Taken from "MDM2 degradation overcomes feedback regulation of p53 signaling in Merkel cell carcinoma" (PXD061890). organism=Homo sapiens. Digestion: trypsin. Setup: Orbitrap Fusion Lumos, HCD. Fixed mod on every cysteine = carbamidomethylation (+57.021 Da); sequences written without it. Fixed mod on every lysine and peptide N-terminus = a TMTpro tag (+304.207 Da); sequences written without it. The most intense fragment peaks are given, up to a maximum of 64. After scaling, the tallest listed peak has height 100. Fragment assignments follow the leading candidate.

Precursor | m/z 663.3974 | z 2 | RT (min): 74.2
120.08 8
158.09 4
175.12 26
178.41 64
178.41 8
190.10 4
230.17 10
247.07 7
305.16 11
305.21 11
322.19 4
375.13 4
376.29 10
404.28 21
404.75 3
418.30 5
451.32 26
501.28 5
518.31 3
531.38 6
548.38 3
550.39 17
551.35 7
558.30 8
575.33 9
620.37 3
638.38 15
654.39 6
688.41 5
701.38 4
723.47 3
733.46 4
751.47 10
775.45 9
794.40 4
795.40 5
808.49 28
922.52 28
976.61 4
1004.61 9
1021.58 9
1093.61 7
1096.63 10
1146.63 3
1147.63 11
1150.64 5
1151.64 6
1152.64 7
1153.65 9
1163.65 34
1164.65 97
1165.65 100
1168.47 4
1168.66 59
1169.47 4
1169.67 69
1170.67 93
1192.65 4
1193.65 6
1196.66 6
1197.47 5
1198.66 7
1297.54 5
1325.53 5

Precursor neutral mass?
With 1.00728 as the proton mass, (m/z − 1.00728) × 2 = 1324.780 Da.

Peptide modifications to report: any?
No, none to report.

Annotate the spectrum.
{"Imm-F": 120.08, "y1-17": 158.09, "y1": 175.12, "y2-17": 305.16, "tag ion": 305.21, "y2": 322.19, "a1": 376.29, "b1": 404.28, "y4-17": 501.28, "y4": 518.31, "b2": 551.35, "y5-17": 558.30, "y5": 575.33, "b3-18": 620.37, "b3": 638.38, "prec-18(2+)": 654.39, "y6": 688.41, "a4": 723.47, "b4-18": 733.46, "b4": 751.47, "y7": 775.45, "b5": 808.49, "y8": 922.52, "a7": 976.61, "b7": 1004.61}

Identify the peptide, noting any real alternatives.
VFSIGPVFR (very high)

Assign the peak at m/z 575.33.
m/z 575.33 is assigned as y5, that is, the last 5 residues (GPVFR), charge 1+.

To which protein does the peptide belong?
Aspartate--tRNA ligase, cytoplasmic (DARS1, P14868), residues 265 to 273.

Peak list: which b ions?
b1, b2, b3, b4, b5 and b7.

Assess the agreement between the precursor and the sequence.
The expected m/z is 663.3987, making the error -1.9 ppm.